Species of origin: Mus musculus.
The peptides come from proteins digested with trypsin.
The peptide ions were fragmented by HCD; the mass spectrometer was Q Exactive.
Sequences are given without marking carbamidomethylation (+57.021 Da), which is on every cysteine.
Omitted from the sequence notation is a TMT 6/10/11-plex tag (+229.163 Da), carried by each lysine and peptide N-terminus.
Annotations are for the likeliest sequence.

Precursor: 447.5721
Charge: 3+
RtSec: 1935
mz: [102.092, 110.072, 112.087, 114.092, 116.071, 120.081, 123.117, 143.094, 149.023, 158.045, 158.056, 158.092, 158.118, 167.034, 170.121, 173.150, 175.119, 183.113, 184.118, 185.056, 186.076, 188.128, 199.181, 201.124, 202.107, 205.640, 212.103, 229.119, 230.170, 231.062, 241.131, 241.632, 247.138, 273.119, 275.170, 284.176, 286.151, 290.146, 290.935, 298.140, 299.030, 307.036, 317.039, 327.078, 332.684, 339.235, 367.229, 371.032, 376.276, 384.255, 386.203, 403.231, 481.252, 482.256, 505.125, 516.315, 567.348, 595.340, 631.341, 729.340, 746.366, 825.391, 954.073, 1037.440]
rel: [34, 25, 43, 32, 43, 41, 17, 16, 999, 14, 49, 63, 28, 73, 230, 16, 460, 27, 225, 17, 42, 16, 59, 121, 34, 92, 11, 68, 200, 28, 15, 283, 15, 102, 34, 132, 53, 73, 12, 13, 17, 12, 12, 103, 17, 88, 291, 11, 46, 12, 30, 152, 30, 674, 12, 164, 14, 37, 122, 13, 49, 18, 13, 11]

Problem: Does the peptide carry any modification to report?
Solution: Yes. What should be reported: deamidation on N4.

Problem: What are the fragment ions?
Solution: 175.119 (y1 +R) | 290.146 (y2 +D) | 403.231 (y3 +I) | 516.315 (y4 +L) | 631.341 (y5 +D) | 746.366 (y6 +N[Deamidated]) | 367.229 (b1 +H) | 184.118 (b1++) | 482.256 (b2 +D) | 241.632 (b2++) | 595.340 (b3 +L) | 825.391 (b5 +N[Deamidated]D) | 158.092 (y1-NH3) | 273.119 (y2-NH3) | 386.203 (y3-NH3) | 729.340 (y6-NH3) | 339.235 (a1) | 567.348 (a3) | 201.124 (int(DL-CO)) | 229.119 (int(DL)) | 231.062 (int(N[Deamidated]D)) | 110.072 (H immonium) | 112.087 (R-NH3 immonium) | 230.170 (cleaved tag)

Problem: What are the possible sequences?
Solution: HDLN[Deamidated]DLIDR
Reliability: 99%
Could also be: none

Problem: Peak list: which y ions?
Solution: y1, y2, y3, y4, y5 and y6.

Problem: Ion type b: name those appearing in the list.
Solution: b1, b2, b3 and b5.